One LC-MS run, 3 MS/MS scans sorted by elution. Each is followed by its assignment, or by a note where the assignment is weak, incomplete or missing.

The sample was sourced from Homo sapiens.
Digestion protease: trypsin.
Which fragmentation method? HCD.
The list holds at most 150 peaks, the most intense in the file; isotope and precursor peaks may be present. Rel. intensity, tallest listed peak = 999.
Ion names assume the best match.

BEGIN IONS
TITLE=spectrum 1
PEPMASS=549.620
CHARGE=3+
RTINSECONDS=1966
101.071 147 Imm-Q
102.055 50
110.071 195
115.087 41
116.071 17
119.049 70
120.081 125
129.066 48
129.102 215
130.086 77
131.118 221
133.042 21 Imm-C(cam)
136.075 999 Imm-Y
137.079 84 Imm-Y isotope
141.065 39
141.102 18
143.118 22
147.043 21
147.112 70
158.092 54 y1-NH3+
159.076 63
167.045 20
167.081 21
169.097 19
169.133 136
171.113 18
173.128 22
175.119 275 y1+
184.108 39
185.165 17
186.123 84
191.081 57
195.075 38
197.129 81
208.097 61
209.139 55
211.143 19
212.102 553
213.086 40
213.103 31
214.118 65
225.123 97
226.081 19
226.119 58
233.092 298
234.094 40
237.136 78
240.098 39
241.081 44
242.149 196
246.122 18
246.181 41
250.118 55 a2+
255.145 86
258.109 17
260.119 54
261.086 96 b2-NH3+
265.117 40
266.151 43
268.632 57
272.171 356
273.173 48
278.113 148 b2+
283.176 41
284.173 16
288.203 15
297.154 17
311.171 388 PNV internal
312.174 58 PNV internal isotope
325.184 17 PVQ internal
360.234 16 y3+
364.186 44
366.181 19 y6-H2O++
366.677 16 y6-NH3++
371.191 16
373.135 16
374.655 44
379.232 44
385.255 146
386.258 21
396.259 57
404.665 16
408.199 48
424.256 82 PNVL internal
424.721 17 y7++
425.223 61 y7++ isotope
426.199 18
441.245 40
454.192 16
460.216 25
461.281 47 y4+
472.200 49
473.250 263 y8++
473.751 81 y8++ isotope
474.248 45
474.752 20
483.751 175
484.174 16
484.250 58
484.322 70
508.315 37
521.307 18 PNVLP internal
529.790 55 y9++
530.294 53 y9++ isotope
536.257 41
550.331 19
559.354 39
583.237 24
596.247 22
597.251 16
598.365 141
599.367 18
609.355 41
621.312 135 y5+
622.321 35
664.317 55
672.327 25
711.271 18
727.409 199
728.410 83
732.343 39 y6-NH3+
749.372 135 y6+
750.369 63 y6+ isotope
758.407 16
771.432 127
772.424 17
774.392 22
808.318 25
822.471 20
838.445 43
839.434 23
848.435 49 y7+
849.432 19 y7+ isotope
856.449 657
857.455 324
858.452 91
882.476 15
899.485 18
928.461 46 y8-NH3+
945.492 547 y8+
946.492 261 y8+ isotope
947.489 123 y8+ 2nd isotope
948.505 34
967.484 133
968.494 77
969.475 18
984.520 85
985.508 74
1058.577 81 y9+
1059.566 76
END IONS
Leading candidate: YNPNVLPVQC(cam)TGKR picked at isotope +1 - medium, 80%; YNPN(deam)VLPVQC(cam)TGKR - very low, 5%

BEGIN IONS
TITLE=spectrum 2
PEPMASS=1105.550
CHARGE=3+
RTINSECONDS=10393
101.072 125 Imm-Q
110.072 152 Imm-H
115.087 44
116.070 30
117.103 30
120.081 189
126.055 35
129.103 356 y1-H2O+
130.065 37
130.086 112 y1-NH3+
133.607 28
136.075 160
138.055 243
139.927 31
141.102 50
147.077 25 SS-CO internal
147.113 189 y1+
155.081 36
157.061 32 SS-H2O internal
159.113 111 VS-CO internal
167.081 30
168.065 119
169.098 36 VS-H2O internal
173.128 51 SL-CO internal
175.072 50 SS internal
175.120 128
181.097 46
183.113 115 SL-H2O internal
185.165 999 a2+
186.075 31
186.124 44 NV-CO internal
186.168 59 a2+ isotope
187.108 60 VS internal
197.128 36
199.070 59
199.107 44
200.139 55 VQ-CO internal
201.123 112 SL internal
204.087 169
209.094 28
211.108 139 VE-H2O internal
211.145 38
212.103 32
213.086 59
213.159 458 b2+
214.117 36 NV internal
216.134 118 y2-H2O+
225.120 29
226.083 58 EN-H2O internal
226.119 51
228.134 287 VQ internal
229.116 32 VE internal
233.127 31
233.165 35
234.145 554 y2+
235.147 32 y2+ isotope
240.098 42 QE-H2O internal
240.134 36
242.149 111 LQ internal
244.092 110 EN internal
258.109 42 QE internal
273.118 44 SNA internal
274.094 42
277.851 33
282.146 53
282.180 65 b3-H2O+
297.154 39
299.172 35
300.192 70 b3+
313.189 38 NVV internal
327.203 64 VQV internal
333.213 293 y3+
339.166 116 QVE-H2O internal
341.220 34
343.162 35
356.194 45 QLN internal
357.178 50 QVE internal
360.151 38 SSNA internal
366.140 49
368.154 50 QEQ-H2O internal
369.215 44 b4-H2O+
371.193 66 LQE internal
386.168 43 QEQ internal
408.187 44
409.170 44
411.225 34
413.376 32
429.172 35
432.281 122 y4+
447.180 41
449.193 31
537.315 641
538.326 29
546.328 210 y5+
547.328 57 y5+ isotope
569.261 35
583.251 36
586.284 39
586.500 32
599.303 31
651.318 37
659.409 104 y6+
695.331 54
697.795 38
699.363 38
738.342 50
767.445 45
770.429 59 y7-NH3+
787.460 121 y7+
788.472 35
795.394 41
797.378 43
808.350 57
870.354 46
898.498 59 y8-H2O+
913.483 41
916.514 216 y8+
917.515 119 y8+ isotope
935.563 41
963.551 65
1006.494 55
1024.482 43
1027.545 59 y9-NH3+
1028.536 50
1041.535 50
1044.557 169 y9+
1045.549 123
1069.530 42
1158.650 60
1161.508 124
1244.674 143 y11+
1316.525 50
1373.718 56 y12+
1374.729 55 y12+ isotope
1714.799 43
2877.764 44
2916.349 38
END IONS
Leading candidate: LVSSSNAMENASHQASVQVESLQEQLNVVSK picked at isotope +1 - low, 60%; LVSSSN(deam)AMENASHQASVQVESLQEQLNVVSK - very low, 10%; LVSSSNAMEN(deam)ASHQASVQVESLQEQLNVVSK - very low, 5%; LVSSSNAMENASHQ(deam)ASVQVESLQEQLNVVSK - very low, 5%

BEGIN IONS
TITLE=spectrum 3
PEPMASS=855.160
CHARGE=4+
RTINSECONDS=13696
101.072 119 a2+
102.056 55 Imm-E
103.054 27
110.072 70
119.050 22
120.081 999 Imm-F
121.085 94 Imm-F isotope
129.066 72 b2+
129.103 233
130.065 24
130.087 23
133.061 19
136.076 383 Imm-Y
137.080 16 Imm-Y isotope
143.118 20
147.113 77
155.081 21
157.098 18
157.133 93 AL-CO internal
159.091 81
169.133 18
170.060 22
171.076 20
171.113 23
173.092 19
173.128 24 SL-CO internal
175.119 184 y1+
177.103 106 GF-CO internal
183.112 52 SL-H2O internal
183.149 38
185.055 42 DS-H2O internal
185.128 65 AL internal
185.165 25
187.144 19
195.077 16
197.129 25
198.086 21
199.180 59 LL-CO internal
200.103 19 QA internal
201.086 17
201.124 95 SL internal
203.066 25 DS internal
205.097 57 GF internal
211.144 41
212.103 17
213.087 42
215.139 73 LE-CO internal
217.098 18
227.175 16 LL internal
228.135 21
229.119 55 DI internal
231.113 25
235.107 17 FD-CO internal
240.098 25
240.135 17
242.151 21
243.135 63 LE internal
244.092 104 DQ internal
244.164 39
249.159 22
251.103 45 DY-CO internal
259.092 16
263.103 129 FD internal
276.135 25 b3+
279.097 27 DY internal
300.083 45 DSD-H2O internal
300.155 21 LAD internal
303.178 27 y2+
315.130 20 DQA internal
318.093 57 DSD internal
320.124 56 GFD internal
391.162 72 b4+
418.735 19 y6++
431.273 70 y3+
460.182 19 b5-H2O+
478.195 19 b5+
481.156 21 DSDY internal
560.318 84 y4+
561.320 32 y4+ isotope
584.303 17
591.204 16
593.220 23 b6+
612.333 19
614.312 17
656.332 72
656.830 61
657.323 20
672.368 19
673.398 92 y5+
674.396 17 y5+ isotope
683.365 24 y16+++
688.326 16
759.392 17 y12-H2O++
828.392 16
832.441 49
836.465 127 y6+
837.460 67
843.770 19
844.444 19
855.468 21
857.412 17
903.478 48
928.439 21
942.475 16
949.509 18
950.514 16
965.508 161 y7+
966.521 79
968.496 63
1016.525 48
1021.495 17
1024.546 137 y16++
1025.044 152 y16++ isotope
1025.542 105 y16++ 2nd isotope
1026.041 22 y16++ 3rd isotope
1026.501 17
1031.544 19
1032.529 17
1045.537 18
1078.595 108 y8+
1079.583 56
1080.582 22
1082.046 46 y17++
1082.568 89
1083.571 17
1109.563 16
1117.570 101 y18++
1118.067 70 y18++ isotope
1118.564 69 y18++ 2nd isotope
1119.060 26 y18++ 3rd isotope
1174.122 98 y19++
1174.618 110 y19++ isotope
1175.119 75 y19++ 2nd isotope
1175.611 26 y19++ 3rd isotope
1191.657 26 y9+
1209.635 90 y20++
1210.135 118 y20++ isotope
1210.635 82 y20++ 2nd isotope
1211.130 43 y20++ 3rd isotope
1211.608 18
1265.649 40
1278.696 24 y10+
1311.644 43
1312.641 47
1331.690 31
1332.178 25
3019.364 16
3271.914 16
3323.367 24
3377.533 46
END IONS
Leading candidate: AGFDSDYDQALADIRENEQSLLEYLEKQR picked at isotope +1 - low, 60%; AGFDSDYDQ(deam)ALADIRENEQSLLEYLEKQR - very low, 30%